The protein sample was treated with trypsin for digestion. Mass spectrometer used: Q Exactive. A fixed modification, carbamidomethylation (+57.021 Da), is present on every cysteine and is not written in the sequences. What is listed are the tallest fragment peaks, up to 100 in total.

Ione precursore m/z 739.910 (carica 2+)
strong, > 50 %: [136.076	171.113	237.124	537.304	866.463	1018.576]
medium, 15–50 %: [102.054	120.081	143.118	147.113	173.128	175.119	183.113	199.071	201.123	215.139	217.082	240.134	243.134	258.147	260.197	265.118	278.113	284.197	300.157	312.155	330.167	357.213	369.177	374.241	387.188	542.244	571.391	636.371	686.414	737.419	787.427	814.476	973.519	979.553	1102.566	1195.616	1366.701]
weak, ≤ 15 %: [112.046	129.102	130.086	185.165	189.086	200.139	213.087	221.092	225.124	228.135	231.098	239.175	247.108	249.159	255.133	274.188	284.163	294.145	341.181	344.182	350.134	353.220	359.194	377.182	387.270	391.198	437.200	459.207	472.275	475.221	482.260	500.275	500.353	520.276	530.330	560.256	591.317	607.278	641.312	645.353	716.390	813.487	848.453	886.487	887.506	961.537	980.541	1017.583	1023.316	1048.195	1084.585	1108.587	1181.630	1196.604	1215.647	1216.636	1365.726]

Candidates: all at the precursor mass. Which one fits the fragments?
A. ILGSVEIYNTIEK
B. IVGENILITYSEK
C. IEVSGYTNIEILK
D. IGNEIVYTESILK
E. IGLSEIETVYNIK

E, sequence IGLSEIETVYNIK. b and y ions with a match: 5 for A, 2 for B, 4 for C, 4 for D and 14 for E.

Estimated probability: 99%
Peak assignments: imm(E) = 102.054; y1-H2O = 129.102; y1-NH3 = 130.086; imm(Y) = 136.076; a2 = 143.118; y1 = 147.113; b2 = 171.113; internal-LS-CO = 173.128; internal-LS-H2O = 183.113; internal-SE-CO = 189.086; internal-SE-H2O = 199.071; internal-NI-CO = 200.139; internal-LS = 201.123; internal-ET-H2O = 213.087; internal-EI-CO = 215.139; internal-SE = 217.082; internal-EI-H2O = 225.124; internal-NI = 228.135; internal-ET = 231.098; internal-GLS-H2O = 240.134; internal-EI = 243.134; internal-GLS = 258.147; y2 = 260.197; internal-YN = 278.113; b3 = 284.197; internal-LSE-H2O = 312.155; internal-LSE = 330.167; internal-IET = 344.182; b4-H2O = 353.220; y3-NH3 = 357.213; y3 = 374.241; internal-VYN = 377.182; internal-GLSE = 387.188; internal-YNI = 391.198; internal-SEIE = 459.207; a5 = 472.275; b5-H2O = 482.260; b5 = 500.275; y4-NH3 = 520.276; y4 = 537.304; y5 = 636.371; y6 = 737.419; y7-H2O = 848.453; y7 = 866.463; y8-H2O = 961.537; y8 = 979.553; y9 = 1108.587; y10 = 1195.616; y12 = 1365.726
Likely interfering peptide: LGEYGFQNALIVR (2+), giving y1 = 175.119; y2 = 274.188; b3 = 300.157; y3 = 387.270; y4 = 500.353; y5 = 571.391; y9 = 1017.583